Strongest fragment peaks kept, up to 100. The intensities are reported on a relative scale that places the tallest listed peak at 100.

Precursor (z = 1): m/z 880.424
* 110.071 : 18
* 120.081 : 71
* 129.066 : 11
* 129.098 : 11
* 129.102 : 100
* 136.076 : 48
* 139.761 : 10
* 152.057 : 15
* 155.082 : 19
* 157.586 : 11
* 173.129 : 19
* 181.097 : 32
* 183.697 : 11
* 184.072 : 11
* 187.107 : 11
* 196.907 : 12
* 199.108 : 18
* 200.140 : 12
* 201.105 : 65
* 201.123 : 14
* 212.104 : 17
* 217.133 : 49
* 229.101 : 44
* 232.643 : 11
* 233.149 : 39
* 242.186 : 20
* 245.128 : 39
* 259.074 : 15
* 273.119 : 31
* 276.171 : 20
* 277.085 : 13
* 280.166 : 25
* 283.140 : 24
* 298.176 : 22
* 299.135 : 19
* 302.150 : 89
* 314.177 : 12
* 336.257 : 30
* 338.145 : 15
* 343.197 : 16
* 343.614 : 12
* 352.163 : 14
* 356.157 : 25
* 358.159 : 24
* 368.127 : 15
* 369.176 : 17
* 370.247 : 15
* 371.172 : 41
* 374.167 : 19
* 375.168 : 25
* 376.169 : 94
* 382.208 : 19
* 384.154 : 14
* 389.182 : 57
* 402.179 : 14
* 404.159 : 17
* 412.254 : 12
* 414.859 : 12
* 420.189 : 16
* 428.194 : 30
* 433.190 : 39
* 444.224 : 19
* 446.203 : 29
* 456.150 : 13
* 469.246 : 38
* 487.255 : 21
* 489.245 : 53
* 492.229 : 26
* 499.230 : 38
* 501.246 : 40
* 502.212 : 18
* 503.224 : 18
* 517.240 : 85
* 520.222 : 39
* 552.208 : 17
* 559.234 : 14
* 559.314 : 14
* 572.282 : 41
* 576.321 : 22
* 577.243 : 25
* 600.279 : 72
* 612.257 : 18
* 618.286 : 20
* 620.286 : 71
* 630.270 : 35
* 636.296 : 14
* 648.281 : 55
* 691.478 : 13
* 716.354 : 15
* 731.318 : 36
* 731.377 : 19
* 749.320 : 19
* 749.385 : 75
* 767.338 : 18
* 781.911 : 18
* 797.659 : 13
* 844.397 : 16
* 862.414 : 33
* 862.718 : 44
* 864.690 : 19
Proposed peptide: MPFGSGATI
Conf.: 99%
Close rivals: -
Chemical formula: C39H61N9O12S; Matched intensity: 40%; Backbone bonds with an ion: 7 of 8; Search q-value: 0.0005; From protein: Cytochrome P450 7A1 (CYP7A1, P22680); Residues: 435-443; Species: Homo sapiens; Neutral mass: 879.417 Da; Residues the ladder does not order: T8-I9
Peak labels: {"233.149": "y2", "749.385": "y8", "229.101": "b2", "376.169": "b3", "433.190": "b4", "520.222": "b5", "577.243": "b6", "648.281": "b7", "343.197": "y4-H2O", "487.255": "y6-H2O", "731.377": "y8-H2O", "502.212": "b5-H2O", "559.234": "b6-H2O", "630.270": "b7-H2O", "731.318": "b8-H2O", "201.105": "a2", "492.229": "a5", "620.286": "a7", "862.414": "precursor-H2O", "273.119": "int GSGA", "302.150": "int PFG", "389.182": "int PFGS", "446.203": "int PFGSG", "517.240": "int PFGSGA", "120.081": "imm. F"}

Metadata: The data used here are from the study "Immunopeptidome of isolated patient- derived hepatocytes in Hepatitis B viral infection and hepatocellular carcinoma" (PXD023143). The analysed material came from Homo sapiens. Recorded for this sample: extract: HLA-I bound peptides (immunoprecipitation). Digestion enzyme: none used. Instrument: Orbitrap Fusion Lumos; fragmentation: HCD.